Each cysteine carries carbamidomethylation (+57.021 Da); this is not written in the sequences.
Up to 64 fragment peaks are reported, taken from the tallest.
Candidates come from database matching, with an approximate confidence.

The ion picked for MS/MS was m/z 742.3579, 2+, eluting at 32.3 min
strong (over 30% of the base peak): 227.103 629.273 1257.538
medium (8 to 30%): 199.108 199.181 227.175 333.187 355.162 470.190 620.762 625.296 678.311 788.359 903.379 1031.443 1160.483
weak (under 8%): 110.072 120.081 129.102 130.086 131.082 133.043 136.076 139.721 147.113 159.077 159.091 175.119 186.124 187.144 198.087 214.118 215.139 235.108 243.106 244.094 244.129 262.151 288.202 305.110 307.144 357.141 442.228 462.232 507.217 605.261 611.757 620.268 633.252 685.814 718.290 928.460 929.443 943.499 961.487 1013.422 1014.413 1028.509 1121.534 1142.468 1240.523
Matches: {"ILPEQDYYEASR": "99%"}
Modifications: none; Theoretical neutral mass: 1482.6991 Da; Backbone bonds with an ion: 11 of 11; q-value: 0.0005; Source protein: PDZ domain-containing protein (PSYICH_LOCUS8393, A0A9P0D251); Species: Psylliodes chrysocephalus
Marked peaks:
629.273	y10++
1257.538	y10
227.103	internal PE
199.181	a2
1031.443	y8
199.108	internal PE-CO
903.379	y7
1160.483	y9
788.359	y6
227.175	b2
355.162	internal PEQ
625.296	y5
620.762	y10-NH3++
333.187	y3
470.190	internal PEQD
462.232	y4
685.814	y11++
620.268	y10-H2O++
136.076	Imm-Y
175.119	y1
1014.413	y8-NH3
633.252	internal PEQDY
262.151	y2
507.217	y8-H2O++
1142.468	y9-H2O
131.082	internal AS-CO
1013.422	y8-H2O
159.077	internal AS
244.094	internal QD
1240.523	y10-NH3

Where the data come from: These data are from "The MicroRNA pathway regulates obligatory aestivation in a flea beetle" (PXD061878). Sample: Psylliodes chrysocephalus. The sample: material: whole body, adult females (pool of 4). enzyme=trypsin. Which instrument and fragmentation? Q Exactive and HCD.